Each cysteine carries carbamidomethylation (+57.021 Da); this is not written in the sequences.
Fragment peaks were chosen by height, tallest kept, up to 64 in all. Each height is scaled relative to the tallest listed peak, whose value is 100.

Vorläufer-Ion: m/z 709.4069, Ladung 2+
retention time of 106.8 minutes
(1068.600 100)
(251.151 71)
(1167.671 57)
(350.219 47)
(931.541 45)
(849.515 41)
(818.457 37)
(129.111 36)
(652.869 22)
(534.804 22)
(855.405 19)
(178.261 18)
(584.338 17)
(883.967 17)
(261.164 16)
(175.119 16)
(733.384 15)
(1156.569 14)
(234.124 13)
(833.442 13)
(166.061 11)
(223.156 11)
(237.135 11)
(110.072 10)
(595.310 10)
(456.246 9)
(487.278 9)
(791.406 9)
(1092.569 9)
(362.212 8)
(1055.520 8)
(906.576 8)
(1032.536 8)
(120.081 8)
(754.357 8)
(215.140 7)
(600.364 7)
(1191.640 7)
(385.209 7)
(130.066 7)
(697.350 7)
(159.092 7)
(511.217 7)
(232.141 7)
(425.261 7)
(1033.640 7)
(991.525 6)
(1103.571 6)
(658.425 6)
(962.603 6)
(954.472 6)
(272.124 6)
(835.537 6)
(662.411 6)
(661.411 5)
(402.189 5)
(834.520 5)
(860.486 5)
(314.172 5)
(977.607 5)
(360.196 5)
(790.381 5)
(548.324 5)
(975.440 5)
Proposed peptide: LHVHICSLLLGR (firm)
PTMs: only the fixed ones
Formula: C63H108N20O15S
Precursor mass error: -2.2 ppm
Explained intensity: 52%
Bonds covered: 8 of 11
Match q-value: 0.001
Stretches of unproven order: S7-L10
What each peak is:
* 175.119 = y1
* 232.141 = y2
* 658.425 = y6
* 818.457 = y7
* 931.541 = y8
* 1068.600 = y9
* 534.804 = y9^2
* 1167.671 = y10
* 584.338 = y10^2
* 652.869 = y11^2
* 251.151 = b2
* 350.219 = b3
* 487.278 = b4
* 600.364 = b5
* 223.156 = a2
* 237.135 = int(HV)
* 110.072 = imm. H

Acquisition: The analysed material came from Rhizobium etli CFN 42. Conditions of this sample: strain: CFN42; material: free-living cells; setting: free-living culture; time: 6 h growth; medium: minimal medium with ammonium chloride and succinate. Digestion: trypsin. Instrument used: LTQ. Fragmentation used: HCD.